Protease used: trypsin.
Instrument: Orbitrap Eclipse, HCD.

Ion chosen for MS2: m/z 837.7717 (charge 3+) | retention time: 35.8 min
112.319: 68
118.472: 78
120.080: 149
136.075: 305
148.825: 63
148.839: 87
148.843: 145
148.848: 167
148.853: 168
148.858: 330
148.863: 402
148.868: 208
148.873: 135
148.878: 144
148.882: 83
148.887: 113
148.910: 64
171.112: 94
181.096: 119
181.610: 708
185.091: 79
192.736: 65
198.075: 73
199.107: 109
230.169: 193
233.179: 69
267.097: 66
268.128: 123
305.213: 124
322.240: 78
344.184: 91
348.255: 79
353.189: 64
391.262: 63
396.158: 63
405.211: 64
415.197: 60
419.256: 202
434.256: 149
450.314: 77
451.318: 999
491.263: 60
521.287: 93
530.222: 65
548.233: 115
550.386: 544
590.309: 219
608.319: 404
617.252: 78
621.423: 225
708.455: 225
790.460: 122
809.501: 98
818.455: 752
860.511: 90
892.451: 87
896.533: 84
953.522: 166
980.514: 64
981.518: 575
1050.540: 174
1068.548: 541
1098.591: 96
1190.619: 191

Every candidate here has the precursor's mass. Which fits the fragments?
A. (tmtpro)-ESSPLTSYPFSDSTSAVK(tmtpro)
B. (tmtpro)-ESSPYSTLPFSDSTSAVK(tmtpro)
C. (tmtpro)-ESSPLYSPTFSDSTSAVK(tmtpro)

Answer: C, (tmtpro)-ESSPLYSPTFSDSTSAVK(tmtpro). Matched fragment ions of the b and y series: 11 for A, 10 for B and 13 for C.

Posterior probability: 0.99
Marked peaks:
120.080	imm(F)
136.075	imm(Y)
171.112	int AV
181.096	int PT-H2O
185.091	int SP
199.107	int PT
305.213	cleaved tag
434.256	b1
451.318	y1
521.287	b2
548.233	int PTFSD
550.386	y2
590.309	b3-H2O
608.319	b3
621.423	y3
708.455	y4
790.460	a5
809.501	y5
818.455	b5
896.533	y6
953.522	a6
981.518	b6
1050.540	b7-H2O
1068.548	b7
1098.591	y8